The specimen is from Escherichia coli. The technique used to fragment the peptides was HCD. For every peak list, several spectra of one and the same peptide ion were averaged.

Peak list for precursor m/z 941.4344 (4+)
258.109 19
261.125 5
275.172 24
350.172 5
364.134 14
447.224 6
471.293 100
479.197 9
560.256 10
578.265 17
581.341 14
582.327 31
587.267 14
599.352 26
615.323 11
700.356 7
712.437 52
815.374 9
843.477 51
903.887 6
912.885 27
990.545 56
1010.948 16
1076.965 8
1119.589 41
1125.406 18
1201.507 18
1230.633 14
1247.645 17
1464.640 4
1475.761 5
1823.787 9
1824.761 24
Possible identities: {"YSMPVPMMN[Deamidated]IIN[Deamidated]GGEHADN[Deamidated]NVDIQEFMIQPVGAK": "very low, 30%", "YSMPVPMMN[Deamidated]IIN[Deamidated]GGEHADNN[Deamidated]VDIQEFMIQPVGAK": "very low, 25%", "YSMPVPMMNIIN[Deamidated]GGEHADN[Deamidated]N[Deamidated]VDIQEFMIQPVGAK": "very low, 25%", "YSMPVPMMN[Deamidated]IINGGEHADN[Deamidated]N[Deamidated]VDIQEFMIQPVGAK": "very low, 5%"}
Protein match: Enolase (eno, P0A6P9)
Location: 144-177
Organism: Escherichia coli
Labelled peaks, assuming the first:
258.109 19 QE internal
261.125 5 n/a
275.172 24 y3+
350.172 5 n/a
364.134 14 b3-H2O+
447.224 6 n/a
471.293 100 y5+
479.197 9 b4+
560.256 10 b5-H2O+
578.265 17 b5+
581.341 14 n/a
582.327 31 y6-NH3+
587.267 14 n/a
599.352 26 y6+
615.323 11 y11-H2O++
700.356 7 n/a
712.437 52 y7+
815.374 9 n/a
843.477 51 y8+
903.887 6 n/a
912.885 27 n/a
990.545 56 y9+
1010.948 16 n/a
1076.965 8 n/a
1119.589 41 y10+
1125.406 18 n/a
1201.507 18 n/a
1230.633 14 n/a
1247.645 17 y11+
1464.640 4 n/a
1475.761 5 y13+
1823.787 9 n/a
1824.761 24 n/a